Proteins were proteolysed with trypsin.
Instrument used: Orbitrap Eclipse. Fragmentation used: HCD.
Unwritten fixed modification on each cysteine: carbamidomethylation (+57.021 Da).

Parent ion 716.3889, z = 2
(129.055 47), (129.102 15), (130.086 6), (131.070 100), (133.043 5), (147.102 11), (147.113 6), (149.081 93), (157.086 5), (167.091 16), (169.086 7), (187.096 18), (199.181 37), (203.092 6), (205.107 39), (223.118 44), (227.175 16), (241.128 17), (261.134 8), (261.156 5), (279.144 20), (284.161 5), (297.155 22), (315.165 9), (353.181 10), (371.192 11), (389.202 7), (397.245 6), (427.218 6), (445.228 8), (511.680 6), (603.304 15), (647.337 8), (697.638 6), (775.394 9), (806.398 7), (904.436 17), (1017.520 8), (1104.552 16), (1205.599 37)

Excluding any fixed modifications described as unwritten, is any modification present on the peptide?
Nope.

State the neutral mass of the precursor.
Applying (m/z − 1.00728) × 2 yields 1430.763 Da.

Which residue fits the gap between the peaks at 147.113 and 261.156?
Difference 114.043, in line with asparagine (N) (residue mass 114.043).

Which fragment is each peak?
129.102 [y1-H2O]; 130.086 [y1-NH3]; 147.113 [y1]; 199.181 [a2]; 227.175 [b2]; 261.156 [y2]; 353.181 [internal IEQ-H2O]; 371.192 [internal IEQ]; 397.245 [b4-H2O]; 603.304 [y10++]; 647.337 [y5]; 775.394 [y6]; 904.436 [y7]; 1017.520 [y8]; 1104.552 [y9]; 1205.599 [y10]

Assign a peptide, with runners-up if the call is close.
IITSIEQKEENK [0.99]

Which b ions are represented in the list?
b2.

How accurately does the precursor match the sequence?
Theoretical m/z = 716.3881, thus error = +1.1 ppm.

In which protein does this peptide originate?
14-3-3 protein epsilon (14-3-3epsilon, P92177), residues 62 to 73 (other genes whose proteins hold it: 1).

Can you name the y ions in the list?
y1, y2, y5, y6, y7, y8, y9 and y10.